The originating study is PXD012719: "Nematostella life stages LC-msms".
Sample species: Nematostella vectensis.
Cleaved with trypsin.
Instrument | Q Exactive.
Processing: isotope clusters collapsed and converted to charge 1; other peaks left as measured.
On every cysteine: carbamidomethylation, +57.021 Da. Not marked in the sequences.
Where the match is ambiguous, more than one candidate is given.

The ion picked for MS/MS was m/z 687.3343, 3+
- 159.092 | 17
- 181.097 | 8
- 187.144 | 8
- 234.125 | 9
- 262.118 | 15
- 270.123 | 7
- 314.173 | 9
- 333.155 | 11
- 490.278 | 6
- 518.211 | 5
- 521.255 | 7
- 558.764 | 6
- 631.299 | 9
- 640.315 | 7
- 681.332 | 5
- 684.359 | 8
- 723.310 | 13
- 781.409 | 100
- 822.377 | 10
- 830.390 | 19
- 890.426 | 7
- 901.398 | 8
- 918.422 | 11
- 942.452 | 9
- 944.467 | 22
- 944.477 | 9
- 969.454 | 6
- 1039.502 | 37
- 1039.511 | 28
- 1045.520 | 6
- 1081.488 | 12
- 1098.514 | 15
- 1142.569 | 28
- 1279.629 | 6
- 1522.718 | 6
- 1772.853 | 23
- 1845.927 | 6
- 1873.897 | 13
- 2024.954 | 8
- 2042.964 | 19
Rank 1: WTIHQDHPTYPGHARPF
Conf.: 99%
Could also be: nothing close
PTMs: none
Chemical formula: C96H130N28O24
Precursor error: -0.1 ppm
Explained intensity: 59%
Precursor neutral mass: 2058.981 Da
Order taken from the database: Q5-D6, A14-F17
Annotated peaks: {"159.092": "immonium W", "270.123": "b2-H2O", "314.173": "y5++", "490.278": "y4", "518.211": "internal HQDH", "558.764": "b9++", "631.299": "b10-H2O++", "640.315": "y11++", "681.332": "p-H2O+++", "684.359": "y6", "781.409": "y7", "830.390": "y14++", "890.426": "b15-H2O++", "901.398": "b7-NH3", "918.422": "b7", "944.477": "y8", "1045.520": "y9", "1098.514": "b9-H2O", "1142.569": "y10", "1279.629": "y11", "1522.718": "y13", "1772.853": "y15", "1873.897": "y16"}